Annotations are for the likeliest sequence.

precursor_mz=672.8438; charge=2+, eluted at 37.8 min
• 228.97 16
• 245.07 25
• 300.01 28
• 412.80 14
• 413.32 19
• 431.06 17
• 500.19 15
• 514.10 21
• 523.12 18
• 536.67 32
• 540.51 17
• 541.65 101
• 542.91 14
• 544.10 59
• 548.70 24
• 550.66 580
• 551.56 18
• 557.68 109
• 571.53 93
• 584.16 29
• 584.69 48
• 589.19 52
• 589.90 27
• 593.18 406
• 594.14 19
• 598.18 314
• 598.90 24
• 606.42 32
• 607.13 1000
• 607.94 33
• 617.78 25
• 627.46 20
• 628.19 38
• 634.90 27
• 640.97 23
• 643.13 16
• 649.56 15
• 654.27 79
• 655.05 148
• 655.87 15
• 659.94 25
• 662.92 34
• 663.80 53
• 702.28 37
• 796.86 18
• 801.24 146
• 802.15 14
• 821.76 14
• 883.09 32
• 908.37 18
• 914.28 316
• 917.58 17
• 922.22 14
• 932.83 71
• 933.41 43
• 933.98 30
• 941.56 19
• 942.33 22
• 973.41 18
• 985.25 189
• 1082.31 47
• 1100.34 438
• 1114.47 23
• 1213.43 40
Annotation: 245.07: y2, 431.06: y4, 541.65: b10-H2O²⁺, 544.10: y5, 550.66: b10²⁺, 598.18: b11-H2O²⁺, 607.13: b11²⁺, 663.80: precursor-H2O²⁺, 702.28: b6, 801.24: b7, 802.15: b7 iso1, 914.28: b8, 985.25: b9, 1082.31: b10-H2O, 1100.34: b10, 1213.43: b11
Suggested sequence: YDHGTQVIADIL
Chance of being right: 0.99
Mods: none
Elemental formula: C60H93N15O20
Calculated mass: 1343.6721 Da
Mass error: +0.7 ppm
Intensity explained: 64%
Bond coverage: 6 of 11
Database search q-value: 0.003
Species: Halobacterium salinarum

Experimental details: Species in the dataset: Halobacterium salinarum and Homo sapiens. The sample: strain: NRC-1; material: gas vesicle-depleted cell lysate; medium: complex Halobacterium medium with trace metals (CM+). enzyme=trypsin. Instrument: LTQ Orbitrap (fragmentation by CID). Expect fragment mass errors of up to 0.5 m/z.